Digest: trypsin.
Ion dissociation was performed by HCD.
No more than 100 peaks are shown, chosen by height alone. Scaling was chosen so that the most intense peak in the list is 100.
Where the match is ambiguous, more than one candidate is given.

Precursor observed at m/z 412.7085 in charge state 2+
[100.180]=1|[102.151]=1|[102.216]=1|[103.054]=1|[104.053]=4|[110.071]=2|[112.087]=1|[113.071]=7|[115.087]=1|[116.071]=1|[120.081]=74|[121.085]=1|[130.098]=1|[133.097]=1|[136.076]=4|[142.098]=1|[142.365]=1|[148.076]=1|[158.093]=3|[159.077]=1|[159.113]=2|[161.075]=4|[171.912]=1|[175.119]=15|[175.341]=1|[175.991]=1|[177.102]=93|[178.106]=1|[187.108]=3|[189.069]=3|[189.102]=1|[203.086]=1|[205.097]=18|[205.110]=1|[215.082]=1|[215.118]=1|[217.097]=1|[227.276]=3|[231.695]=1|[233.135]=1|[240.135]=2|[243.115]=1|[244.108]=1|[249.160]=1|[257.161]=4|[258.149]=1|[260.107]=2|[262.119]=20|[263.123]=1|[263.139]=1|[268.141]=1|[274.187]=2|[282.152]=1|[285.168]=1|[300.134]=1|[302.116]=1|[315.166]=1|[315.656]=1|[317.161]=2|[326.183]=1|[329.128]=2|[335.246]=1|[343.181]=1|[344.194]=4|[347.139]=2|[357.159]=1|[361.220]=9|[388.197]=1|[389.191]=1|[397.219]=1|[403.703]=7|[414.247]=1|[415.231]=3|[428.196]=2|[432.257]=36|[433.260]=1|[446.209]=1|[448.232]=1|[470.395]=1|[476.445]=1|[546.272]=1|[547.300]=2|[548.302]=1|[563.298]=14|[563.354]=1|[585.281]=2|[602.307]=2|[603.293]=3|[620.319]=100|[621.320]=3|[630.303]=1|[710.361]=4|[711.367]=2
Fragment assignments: 620.319 -> y6, 177.102 -> a2, 120.081 -> immonium F, 432.257 -> y4, 262.119 -> b3, 205.097 -> b2, 175.119 -> y1, 563.298 -> y5, 361.220 -> y3, 403.703 -> p-H2O²⁺, 104.053 -> immonium M, 161.075 -> internal-GM-CO, 257.161 -> y2-NH3, 344.194 -> y3-NH3, 603.293 -> y6-NH3, 158.093 -> y1-NH3, 189.069 -> internal-GM, 621.320 -> y6 M+1, 415.231 -> y4-NH3, 187.108 -> internal-SV, 159.113 -> internal-SV-CO, 602.307 -> y6-H2O, 274.187 -> y2, 260.107 -> internal-GMA, 347.139 -> internal-GMAS, 414.247 -> y4-H2O, 178.106 -> a2 M+1, 159.077 -> internal-AS, 546.272 -> y5-NH3, 263.123 -> b3 M+1, 282.152 -> y5²⁺, 433.260 -> y4 M+1, 121.085 -> immonium F M+1, 203.086 -> internal-MA, 244.108 -> b3-H2O, 112.087 -> immonium R-NH3
Peptide call: GFGMASVR, 0.99
Modified residues: none; Chemical formula: C35H57N11O10S; Monoisotopic mass: 823.4011 Da; Share of listed intensity explained: 88%; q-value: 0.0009; Measured neutral mass: 823.402 Da; Residues whose order the peaks leave open: G1-F2